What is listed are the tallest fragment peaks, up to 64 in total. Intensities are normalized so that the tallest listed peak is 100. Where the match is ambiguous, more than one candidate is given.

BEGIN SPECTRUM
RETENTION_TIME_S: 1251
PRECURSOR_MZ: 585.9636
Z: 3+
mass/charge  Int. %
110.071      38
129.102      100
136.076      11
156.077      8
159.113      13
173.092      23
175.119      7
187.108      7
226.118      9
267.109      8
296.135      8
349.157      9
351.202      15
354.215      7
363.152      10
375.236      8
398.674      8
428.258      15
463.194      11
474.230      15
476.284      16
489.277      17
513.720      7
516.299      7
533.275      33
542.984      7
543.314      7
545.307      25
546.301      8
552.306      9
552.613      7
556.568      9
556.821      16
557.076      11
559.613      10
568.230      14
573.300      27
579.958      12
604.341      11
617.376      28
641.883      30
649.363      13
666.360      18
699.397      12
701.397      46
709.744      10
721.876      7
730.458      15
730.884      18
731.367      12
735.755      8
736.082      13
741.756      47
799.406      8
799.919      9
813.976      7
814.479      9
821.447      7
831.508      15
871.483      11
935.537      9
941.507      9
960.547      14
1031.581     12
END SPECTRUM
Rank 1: GTHEYHAETIKNVRT
Confidence: almost certain
Mass error: -0.6 ppm; Share of listed intensity explained: 33%; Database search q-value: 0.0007; From protein: Pyruvate kinase PKM (PKM, P14618); Species: Homo sapiens; Measured neutral mass: 1754.869 Da
Interpreted peaks:
- y3, 375.236
- y4, 489.277
- y5, 617.376
- y6, 730.458
- y7, 831.508
- y8, 960.547
- y9, 1031.581
- y9^2, 516.299
- y11^2, 666.360
- y12^2, 730.884
- y13^2, 799.406
- y13^3, 533.275
- b3, 296.135
- b6^2, 363.152
- b7^2, 398.674
- b8^2, 463.194
- b9^2, 513.720
- y7-17, 814.479
- y12-18^2, 721.876
- precursor-18^3, 579.958
- immonium H, 110.071
- immonium Y, 136.076

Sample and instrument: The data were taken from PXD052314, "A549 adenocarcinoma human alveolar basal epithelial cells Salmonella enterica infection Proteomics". Species listed for the study: Escherichia coli and Homo sapiens. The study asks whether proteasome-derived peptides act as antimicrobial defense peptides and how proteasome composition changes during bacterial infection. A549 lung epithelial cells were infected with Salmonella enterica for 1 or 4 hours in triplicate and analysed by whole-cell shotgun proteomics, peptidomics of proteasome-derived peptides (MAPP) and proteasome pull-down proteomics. Protease: none. Fragment spectra were generated by HCD and measured on Orbitrap Exploris 480.